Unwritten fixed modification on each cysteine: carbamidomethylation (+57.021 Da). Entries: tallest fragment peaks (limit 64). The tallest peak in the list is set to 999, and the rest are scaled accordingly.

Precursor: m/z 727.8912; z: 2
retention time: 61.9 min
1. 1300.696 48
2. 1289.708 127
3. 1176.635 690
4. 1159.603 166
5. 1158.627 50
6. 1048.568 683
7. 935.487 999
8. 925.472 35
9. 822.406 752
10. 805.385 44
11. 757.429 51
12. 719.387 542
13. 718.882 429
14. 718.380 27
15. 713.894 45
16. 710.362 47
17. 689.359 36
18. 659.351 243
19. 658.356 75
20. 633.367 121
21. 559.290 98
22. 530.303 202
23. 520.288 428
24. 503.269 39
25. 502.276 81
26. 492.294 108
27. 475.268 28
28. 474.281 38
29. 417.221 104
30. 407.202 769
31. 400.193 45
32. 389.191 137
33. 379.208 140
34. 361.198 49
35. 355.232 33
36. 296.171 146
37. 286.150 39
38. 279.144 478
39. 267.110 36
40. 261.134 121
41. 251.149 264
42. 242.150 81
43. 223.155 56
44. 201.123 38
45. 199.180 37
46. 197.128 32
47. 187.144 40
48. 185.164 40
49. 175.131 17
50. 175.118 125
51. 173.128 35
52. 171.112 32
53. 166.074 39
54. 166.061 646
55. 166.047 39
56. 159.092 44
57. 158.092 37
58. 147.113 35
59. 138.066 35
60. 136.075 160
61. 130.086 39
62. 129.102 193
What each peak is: y1 at 175.118, y3 at 417.221, y4 at 530.303, y5 at 659.351, y6 at 822.406, y7 at 935.487, y8 at 1048.568, y9 at 1176.635, y10 at 1289.708, b1 at 166.061, b2 at 279.144, b3 at 407.202, b4 at 520.288, b5 at 633.367, b7 at 925.472, y1-17 at 158.092, y2-17 at 286.150, y3-17 at 400.193, y6-17 at 805.385, y9-18 at 1158.627, y9-17 at 1159.603, b2-18 at 261.134, b3-18 at 389.191, b4-18 at 502.276, a1 at 138.066, a2 at 251.149, a3 at 379.208, a4 at 492.294, parent-18^2 at 718.882, internal LQ at 242.150, internal LQI at 355.232, Y immonium at 136.075, parent-18^2 iso1 at 719.387
Sequence: [+27.9949]-HLQIIYEINQR
Confidence: high
Elemental formula: C65H103N19O19
Bond coverage: 9 of 10
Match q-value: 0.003
Measured neutral mass: 1453.768 Da
Residues whose order the peaks leave open: N9-Q10

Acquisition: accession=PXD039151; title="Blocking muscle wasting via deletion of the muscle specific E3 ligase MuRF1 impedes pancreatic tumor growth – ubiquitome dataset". The sample comes from Mus musculus. Conditions of this sample: material: tibialis anterior muscle (pooled); extract: diGly (K-ε-GG) ubiquitin remnant peptide enrichment. The digesting enzyme was trypsin. The spectra come from Orbitrap Fusion Lumos, and fragmentation was by HCD.